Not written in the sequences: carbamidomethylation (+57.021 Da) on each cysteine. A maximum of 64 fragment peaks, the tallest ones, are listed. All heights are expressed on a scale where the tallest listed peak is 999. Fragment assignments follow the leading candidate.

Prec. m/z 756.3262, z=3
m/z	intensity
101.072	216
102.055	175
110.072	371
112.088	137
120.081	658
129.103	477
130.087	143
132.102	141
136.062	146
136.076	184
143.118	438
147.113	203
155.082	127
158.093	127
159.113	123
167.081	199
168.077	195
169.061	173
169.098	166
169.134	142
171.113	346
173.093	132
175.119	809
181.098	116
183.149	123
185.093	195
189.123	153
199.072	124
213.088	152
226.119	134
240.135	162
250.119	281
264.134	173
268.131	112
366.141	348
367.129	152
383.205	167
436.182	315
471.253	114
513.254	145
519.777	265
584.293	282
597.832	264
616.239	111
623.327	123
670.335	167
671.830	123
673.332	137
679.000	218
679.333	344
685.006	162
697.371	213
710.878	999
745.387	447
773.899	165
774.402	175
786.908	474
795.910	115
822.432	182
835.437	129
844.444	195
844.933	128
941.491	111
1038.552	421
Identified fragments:
a1: 101.072
immonium E: 102.055
immonium H: 110.072
immonium R-NH3: 112.088
immonium F: 120.081
a2: 158.093
b2-H2O: 168.077
b2-NH3: 169.061
y1: 175.119
int. PER: 383.205
y8++: 471.253
y4: 513.254
y9++: 519.777
y5: 584.293
y10++: 597.832
y6: 697.371
y12++: 710.878
y13-H3PO4++: 745.387
y14-H3PO4++: 795.910
y7: 844.444
y8: 941.491
y9: 1038.552
Best match: QGES[Phospho]PTS[Phospho]PERPPFLASNHR
Estimated confidence: 0.98
Lower-ranked matches: none in contention
Calculated mass: 2265.9569 Da
Backbone bonds with an ion: 9 of 18
Order not fixed by the main ion series: Q1-S7, P8-E9, S16-H18

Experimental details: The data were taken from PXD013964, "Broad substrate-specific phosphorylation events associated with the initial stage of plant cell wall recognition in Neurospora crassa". Species sampled: Neurospora crassa. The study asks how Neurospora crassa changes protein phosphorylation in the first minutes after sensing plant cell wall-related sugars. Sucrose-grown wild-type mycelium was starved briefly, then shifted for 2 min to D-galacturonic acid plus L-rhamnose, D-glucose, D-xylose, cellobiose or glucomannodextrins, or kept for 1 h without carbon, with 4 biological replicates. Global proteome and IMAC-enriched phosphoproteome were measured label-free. The sample: strain: FGSC 2489; genotype: wild type; medium: Vogel's salts, pre-grown on 2% sucrose; treatment: D-glucose; dose: 2 mM; time: 2 minute; extract: IMAC phosphopeptide enrichment. Which instrument? Q Exactive.